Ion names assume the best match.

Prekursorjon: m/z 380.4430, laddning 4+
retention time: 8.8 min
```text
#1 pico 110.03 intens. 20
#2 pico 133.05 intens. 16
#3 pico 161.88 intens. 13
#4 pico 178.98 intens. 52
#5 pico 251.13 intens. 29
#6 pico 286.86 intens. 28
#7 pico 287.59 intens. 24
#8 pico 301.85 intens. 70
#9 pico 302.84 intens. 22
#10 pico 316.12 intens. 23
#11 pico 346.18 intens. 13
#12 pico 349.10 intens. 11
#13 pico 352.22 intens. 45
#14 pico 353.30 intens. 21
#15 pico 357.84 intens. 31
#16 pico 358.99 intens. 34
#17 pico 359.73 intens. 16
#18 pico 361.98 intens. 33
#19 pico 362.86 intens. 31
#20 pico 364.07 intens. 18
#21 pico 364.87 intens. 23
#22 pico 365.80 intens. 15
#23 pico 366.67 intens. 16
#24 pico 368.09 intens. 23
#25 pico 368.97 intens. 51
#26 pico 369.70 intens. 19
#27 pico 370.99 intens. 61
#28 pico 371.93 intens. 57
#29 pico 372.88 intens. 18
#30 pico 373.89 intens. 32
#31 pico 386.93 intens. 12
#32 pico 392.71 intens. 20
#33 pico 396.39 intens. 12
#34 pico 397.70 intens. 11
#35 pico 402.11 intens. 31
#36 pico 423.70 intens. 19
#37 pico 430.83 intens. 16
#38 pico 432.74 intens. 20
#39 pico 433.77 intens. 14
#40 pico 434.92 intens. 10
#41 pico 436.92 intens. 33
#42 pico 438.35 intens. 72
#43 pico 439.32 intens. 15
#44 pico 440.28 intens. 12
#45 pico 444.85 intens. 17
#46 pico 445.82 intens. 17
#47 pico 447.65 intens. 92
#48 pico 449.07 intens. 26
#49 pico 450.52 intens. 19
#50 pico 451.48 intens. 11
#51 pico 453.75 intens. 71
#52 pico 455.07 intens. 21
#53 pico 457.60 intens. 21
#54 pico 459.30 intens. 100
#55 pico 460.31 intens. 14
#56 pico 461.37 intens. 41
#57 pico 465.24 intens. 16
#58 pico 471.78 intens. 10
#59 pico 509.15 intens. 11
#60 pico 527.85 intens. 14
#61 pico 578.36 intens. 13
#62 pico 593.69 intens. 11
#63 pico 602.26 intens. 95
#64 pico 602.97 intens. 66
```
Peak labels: y1 (178.98), y2 (316.12), y7++ (430.83), y8++ (459.30), y9++ (527.85), y9+++ (352.22), y10++ (578.36), y12+++ (461.37), b2 (251.13), b4 (465.24), b5++ (301.85), b7++ (358.99), b12+++ (447.65), b3-H2O (346.18), y6++ or b11+++ (402.11), b5 or b11++ (602.26), imm(H) (110.03)
Possible peptides:
- HLLTHGGPRPHHC[+57.0215] [99%]
PTMs: carbamidomethylation on C13
Elemental formula: C65H99N25O16S
Theoretical neutral mass: 1517.7422 Da
Bond coverage: 9 of 12
Measured neutral mass: 1517.743 Da
Specificity: one end was not made by the enzyme
Stretches of unproven order: P8-H11

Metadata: The sample: run type: standard; material: synthetic tryptic peptide pool. Mass spectrometer: Orbitrap Fusion ETD. Fragmentation method: CID. Fragments were measured at unit resolution, so match them within 0.5 m/z. The peptides are synthetic standards.